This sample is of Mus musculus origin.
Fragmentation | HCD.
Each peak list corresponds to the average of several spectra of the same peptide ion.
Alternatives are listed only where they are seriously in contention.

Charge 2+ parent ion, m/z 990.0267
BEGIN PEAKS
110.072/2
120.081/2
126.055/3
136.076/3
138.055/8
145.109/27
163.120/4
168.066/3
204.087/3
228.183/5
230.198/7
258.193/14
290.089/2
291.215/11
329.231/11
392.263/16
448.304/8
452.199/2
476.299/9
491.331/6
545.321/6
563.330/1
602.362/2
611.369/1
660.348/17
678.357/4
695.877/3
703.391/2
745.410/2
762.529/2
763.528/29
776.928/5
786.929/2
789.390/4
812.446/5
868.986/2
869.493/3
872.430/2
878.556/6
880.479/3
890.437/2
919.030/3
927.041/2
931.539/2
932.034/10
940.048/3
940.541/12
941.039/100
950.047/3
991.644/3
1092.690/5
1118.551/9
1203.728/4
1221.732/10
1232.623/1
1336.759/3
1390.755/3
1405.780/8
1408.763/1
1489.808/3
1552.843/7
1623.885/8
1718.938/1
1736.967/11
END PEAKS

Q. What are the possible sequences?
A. [iTRAQ4plex]-LAFS[Phospho]DETLDK[iTRAQ4plex]VTK[iTRAQ4plex]
Estimated probability: 99%
Other possibilities: nothing close

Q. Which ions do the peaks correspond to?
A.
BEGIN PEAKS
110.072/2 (?)
120.081/2 (immonium F)
126.055/3 (?)
136.076/3 (?)
138.055/8 (?)
145.109/27 (tag ion)
163.120/4 (?)
168.066/3 (?)
204.087/3 (?)
228.183/5 (?)
230.198/7 (a1)
258.193/14 (b1)
290.089/2 (?)
291.215/11 (y1)
329.231/11 (b2)
392.263/16 (y2)
448.304/8 (a3)
452.199/2 (?)
476.299/9 (b3)
491.331/6 (y3)
545.321/6 (b4-98)
563.330/1 (?)
602.362/2 (y8-18(2+))
611.369/1 (y8(2+))
660.348/17 (b5-98)
678.357/4 (?)
695.877/3 (b10-98(2+))
703.391/2 (y10-98(2+))
745.410/2 (b11-98(2+))
762.529/2 (?)
763.528/29 (y4)
776.928/5 (y11-98(2+))
786.929/2 (?)
789.390/4 (b6-98)
812.446/5 (y12-98(2+))
868.986/2 (?)
869.493/3 (?)
872.430/2 (?)
878.556/6 (y5)
880.479/3 (?)
890.437/2 (b7-98)
919.030/3 (?)
927.041/2 (?)
931.539/2 (?)
932.034/10 (?)
940.048/3 (?)
940.541/12 (?)
941.039/100 (precursor-98(2+))
950.047/3 (?)
991.644/3 (y6)
1092.690/5 (y7)
1118.551/9 (b9-98)
1203.728/4 (y8-18)
1221.732/10 (y8)
1232.623/1 (?)
1336.759/3 (y9)
1390.755/3 (b10-98)
1405.780/8 (y10-98)
1408.763/1 (?)
1489.808/3 (b11-98)
1552.843/7 (y11-98)
1623.885/8 (y12-98)
1718.938/1 (?)
1736.967/11 (?)
END PEAKS

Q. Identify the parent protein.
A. Spondin-1 (Spon1, Q8VCC9), residues 27 to 39.

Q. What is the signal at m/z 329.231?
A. What appears at m/z 329.231 is b2, namely the first 2 residues (LA), charge 1+.

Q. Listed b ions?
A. b1, b2 and b3.

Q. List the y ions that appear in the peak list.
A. y1, y2, y3, y4, y5, y6, y7, y8 and y9.